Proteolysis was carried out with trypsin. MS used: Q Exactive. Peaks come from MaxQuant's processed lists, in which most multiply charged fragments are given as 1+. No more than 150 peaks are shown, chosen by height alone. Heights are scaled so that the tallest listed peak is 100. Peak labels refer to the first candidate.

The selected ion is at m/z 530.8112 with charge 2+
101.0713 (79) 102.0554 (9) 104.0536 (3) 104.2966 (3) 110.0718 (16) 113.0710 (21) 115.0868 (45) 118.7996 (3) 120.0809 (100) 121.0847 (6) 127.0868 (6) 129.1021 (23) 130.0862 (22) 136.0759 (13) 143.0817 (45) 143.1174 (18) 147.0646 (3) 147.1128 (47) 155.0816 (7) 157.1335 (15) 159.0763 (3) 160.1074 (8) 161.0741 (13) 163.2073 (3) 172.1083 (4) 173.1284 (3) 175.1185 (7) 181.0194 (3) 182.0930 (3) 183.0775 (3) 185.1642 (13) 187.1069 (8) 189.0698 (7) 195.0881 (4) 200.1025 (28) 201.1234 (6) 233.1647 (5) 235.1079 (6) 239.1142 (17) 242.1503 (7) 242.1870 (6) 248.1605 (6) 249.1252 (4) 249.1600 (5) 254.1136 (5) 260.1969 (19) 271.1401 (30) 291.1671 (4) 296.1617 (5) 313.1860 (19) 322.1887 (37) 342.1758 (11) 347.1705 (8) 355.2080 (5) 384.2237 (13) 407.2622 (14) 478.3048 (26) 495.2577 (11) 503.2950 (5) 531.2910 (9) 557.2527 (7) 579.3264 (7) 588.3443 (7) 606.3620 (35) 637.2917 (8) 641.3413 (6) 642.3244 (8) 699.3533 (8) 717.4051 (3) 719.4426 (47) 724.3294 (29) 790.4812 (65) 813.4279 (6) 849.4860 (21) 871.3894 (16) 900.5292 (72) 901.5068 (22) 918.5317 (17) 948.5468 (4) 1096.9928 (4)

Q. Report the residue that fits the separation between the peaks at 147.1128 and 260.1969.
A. The observed gap, 113.0841, agrees with the residue mass of leucine or isoleucine (L/I), 113.0841.

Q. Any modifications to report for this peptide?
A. None.

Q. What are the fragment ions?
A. 120.0809 F immonium; 101.0713 Q immonium; 790.4812 y7; 147.1128 y1; 719.4426 y6; 115.0868 a2; 143.0817 b2; 606.3620 y5; 271.1401 b3; 200.1025 AQ internal; 478.3048 y4; 129.1021 y1-H2O; 901.5068 y8-NH3; 130.0862 y1-NH3; 260.1969 y2; 313.1860 QAL internal; 918.5317 y8; 407.2622 y3; 384.2237 AQAL internal; 342.1758 b4; 347.1705 QAF internal; 242.1503 LQ internal; 242.1870 y2-H2O; 121.0847 F immonium isotope; 254.1136 b3-NH3; 172.1083 AQ-CO internal

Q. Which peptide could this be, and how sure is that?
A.
1. AAQALQAFIK | 99%

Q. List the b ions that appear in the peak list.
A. b2, b3 and b4.